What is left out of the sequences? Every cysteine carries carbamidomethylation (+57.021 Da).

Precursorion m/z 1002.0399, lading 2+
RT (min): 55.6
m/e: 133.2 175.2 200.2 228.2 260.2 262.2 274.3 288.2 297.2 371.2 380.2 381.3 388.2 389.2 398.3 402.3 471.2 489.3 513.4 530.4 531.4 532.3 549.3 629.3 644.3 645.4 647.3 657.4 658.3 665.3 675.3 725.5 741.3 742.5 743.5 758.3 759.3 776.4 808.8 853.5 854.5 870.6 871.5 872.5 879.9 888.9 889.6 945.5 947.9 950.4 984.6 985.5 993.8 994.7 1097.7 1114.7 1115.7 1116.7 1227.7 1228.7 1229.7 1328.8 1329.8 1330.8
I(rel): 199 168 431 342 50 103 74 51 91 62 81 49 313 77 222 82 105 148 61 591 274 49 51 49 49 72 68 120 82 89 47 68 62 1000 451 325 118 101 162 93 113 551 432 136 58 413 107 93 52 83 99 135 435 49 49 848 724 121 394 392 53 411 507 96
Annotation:
* 175.2 = y1
* 274.3 = y2
* 402.3 = y3
* 530.4 = y4
* 645.4 = y5
* 742.5 = y6
* 870.6 = y7
* 1114.7 = y9
* 1227.7 = y10
* 1328.8 = y11
* 665.3 = y11^2
* 808.8 = y13^2
* 888.9 = y14^2
* 228.2 = b2
* 388.2 = b3
* 489.3 = b4
* 675.3 = b5
* 776.4 = b6
* 889.6 = b7
* 513.4 = y4-17
* 725.5 = y6-17
* 853.5 = y7-17
* 1097.7 = y9-17
* 371.2 = b3-17
* 471.2 = b4-18
* 657.4 = b5-18
* 985.5 = b8-17
* 200.2 = a2
* 647.3 = a5
* 758.3 = b6-18 or y12^2
* 984.6 = y8-17 or b8-18
* 389.2 = b3+i
* 531.4 = y4+i
* 743.5 = y6+i
* 1115.7 = y9+i
What it could be:
  NLCTWTILMKPDQKVR [99%]
Matched intensity: 70% | Bond coverage: 13 of 15 | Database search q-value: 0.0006

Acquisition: Sample from Sus scrofa domesticus. The sample: strain: Duroc; material: seminal plasma extracellular vesicles; method: nano-LC C18, Orbitrap Fusion Lumos, positive mode, data-dependent acquisition. Protease used: trypsin. Fragmentation by HCD. Fragments were measured at unit resolution, so match them within 0.5 m/z.